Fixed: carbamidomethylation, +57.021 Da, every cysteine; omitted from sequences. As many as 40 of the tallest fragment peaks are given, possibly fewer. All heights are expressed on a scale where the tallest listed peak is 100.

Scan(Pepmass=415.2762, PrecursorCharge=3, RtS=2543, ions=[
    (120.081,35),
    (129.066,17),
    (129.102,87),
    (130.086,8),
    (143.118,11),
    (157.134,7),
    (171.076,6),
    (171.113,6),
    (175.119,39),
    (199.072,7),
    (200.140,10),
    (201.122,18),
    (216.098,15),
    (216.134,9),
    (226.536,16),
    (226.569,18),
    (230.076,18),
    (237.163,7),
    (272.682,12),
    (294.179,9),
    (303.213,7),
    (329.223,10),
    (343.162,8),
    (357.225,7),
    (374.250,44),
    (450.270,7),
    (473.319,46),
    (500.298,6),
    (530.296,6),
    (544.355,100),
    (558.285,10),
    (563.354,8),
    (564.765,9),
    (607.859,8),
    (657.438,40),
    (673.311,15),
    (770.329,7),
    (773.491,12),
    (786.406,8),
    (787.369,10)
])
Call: KLTKPLLGVFK (good, 90%)
Theoretical neutral mass: 1242.8064 Da; Error: +0.3 ppm; Matched intensity: 23%; Cleavages seen: 4 of 10; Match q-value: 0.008; Source protein: Large ribosomal subunit protein uL3 (rplC, H9UD97); Residues: 59-69; Protein's organism: Fervidobacterium pennivorans; Observed mass: 1242.807 Da; Order not fixed by the main ion series: K1-K4, P5-L6, G8-V9, F10-K11
Peak identities: 294.179 y2 | 450.270 y4 | 563.354 y5 | 773.491 y7 | 129.102 y1-H2O | 130.086 y1-NH3 | 120.081 immonium F

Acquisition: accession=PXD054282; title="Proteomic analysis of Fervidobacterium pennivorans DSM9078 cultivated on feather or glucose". The sample derives from Fervidobacterium pennivorans DSM 9078. Proteins were cut into peptides with trypsin. Spectra from Orbitrap Exploris 480.